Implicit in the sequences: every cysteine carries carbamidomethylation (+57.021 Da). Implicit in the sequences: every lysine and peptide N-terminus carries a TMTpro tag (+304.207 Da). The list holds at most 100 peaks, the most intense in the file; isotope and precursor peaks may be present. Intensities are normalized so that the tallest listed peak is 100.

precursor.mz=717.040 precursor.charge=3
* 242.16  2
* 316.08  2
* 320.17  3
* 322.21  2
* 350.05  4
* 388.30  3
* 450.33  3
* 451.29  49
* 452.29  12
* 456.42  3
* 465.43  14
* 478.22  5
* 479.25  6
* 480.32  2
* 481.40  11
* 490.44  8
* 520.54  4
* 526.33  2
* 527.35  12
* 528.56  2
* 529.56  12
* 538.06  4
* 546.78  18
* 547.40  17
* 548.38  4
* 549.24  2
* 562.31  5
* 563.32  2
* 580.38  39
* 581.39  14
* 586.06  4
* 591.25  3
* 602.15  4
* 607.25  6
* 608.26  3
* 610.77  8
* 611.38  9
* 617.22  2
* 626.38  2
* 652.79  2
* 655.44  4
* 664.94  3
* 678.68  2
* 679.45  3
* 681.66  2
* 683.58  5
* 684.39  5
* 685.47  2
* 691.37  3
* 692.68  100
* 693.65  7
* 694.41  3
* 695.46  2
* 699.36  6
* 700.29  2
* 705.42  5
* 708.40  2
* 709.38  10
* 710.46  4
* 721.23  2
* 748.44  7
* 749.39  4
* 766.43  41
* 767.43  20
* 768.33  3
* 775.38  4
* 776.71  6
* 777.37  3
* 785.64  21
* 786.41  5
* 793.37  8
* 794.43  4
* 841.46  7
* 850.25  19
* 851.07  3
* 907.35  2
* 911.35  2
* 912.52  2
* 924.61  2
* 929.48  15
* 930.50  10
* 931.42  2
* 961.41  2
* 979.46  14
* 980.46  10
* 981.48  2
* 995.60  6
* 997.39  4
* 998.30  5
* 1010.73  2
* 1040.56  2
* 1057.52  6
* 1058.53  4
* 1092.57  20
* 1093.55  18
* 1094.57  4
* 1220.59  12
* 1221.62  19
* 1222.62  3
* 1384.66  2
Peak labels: y1 = 451.29, y2 = 580.38, y3 = 709.38, y4 = 766.43, y5 = 929.48, y5²⁺ = 465.43, y6 = 1057.52, y6²⁺ = 529.56, y7²⁺ = 586.06, b5 = 793.37, b6 = 979.46, b6²⁺ = 490.44, b7 = 1092.57, b7²⁺ = 546.78, b8 = 1220.59, b8²⁺ = 610.77, b9²⁺ = 692.68, b11²⁺ = 785.64, b12²⁺ = 850.25, y2-H2O = 562.31, y3-H2O = 691.37, y4-H2O = 748.44, b5-H2O = 775.38, b6-H2O²⁺ = 481.40, a3 = 607.25, y1+i = 452.29, y2+i = 581.39, y3+i = 710.46, y4+i = 767.43, b5+i = 794.43, y5+i = 930.50, b6+i = 980.46, y6+i = 1058.53
Call: NESGTWIQYGEEK (99%)
Mods: only the fixed ones | Formula: C83[13C]14H147N19[15N]4O31 | Monoisotopic mass: 2148.0984 Da | Explained intensity: 66% | Bonds covered: 8 of 12 | Protein: Zinc finger CCCH-type antiviral protein 1 (ZC3HAV1, Q7Z2W4) | Residues: 613-625 | Species: Homo sapiens | Measured neutral mass: 2148.098 Da

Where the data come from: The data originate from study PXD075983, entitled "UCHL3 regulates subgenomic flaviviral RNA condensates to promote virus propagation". The sample comes from Homo sapiens. Conditions of this sample: strain: HEK293; material: streptavidin pulldown of cell lysate; extract: biotinylated proteins (BASU proximity labelling, streptavidin enrichment); mixed conditions: ZIKV sfRNA-BoxB or control RNA motif, Zika virus or mock infection. The digesting enzyme was trypsin. Which instrument and fragmentation? Q Exactive HF and CID. Fragment m/z values are accurate only to about 0.5.